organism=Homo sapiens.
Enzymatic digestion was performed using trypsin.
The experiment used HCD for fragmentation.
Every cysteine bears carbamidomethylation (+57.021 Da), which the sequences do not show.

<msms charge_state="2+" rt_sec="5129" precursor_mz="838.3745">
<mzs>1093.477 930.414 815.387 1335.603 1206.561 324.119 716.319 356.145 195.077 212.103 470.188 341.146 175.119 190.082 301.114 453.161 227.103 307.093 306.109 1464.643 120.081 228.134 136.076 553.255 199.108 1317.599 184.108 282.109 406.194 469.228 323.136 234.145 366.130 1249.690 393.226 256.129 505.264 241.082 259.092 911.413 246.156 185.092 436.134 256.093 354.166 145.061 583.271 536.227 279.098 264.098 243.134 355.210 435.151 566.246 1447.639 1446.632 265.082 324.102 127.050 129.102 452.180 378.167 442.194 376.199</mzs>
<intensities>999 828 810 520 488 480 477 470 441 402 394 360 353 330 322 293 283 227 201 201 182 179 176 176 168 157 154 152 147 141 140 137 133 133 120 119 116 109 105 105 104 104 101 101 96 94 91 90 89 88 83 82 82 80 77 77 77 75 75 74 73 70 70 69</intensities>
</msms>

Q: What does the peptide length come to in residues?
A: 13 amino acid residues.

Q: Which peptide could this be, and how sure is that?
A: NPQ[Deamidated]ELYDVYCFAR
Assignment confidence: 0.99

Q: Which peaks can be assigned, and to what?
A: 175.119 is y(1); 246.156 is y(2); 393.226 is y(3); 553.255 is y(4); 716.319 is y(5); 815.387 is y(6); 930.414 is y(7); 1093.477 is y(8); 1206.561 is y(9); 1335.603 is y(10); 1464.643 is y(11); 212.103 is b(2); 341.146 is b(3); 470.188 is b(4); 583.271 is b(5); 376.199 is y(3)-NH3; 536.227 is y(4)-NH3; 1317.599 is y(10)-H2O; 1446.632 is y(11)-H2O; 195.077 is b(2)-NH3; 323.136 is b(3)-H2O; 324.119 is b(3)-NH3; 452.180 is b(4)-H2O; 453.161 is b(4)-NH3; 566.246 is b(5)-NH3; 184.108 is a(2); 442.194 is a(4); 199.108 is int. PQ[Deamidated]-CO; 227.103 is int. PQ[Deamidated]; 241.082 is int. Q[Deamidated]E-H2O; 243.134 is int. EL; 259.092 is int. Q[Deamidated]E; 279.098 is int. YD; 324.102 is int. YC; 356.145 is int. PQ[Deamidated]E; 378.167 is int. YDV; 469.228 is int. PQ[Deamidated]EL; 120.081 is F immonium; 136.076 is Y immonium; 1447.639 is y(11)-H2O iso1

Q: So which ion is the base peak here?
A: The signal at m/z 1093.477 corresponds to y(8), namely the last 8 residues (YDVYCFAR), charge 1+.